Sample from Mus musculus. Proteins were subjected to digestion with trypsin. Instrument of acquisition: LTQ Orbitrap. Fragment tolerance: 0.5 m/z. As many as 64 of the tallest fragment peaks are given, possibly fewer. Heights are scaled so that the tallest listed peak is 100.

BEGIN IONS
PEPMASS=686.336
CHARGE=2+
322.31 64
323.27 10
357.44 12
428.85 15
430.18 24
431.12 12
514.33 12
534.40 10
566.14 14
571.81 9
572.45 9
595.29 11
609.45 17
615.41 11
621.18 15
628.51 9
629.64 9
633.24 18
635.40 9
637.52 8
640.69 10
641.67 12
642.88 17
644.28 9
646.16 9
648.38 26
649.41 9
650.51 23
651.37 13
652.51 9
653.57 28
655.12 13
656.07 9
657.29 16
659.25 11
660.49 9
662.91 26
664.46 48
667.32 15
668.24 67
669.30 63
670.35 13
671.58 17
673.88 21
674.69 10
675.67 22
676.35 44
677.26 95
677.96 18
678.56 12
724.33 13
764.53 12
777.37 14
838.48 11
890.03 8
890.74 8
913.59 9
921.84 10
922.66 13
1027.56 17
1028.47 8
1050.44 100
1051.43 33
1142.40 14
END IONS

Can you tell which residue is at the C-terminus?
The residue is arginine (R).

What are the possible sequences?
TKDHLENPDFR
Confidence: secure, 99%

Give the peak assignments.
1050.44  b9
677.26  parent-18^2
322.31  y2
1051.43  b9 M+1
648.38  y5
1027.56  y8
777.37  y6
1142.40  y9
724.33  b6
514.33  y8^2
595.29  b5
838.48  b7
534.40  y4
571.81  y9^2
649.41  y5 M+1
1028.47  y8 M+1

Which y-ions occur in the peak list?
y2, y4, y5, y6, y8 and y9.

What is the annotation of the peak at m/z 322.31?
mz=322.31; ion=y2; description=the last 2 residues (FR), charge 1+

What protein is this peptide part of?
1-phosphatidylinositol 4,5-bisphosphate phosphodiesterase gamma-2 (Plcg2, Q8CIH5), residues 943 to 953.

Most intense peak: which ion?
The annotation at m/z 1050.44 is b9, which stands for the first 9 residues (TKDHLENPD), charge 1+.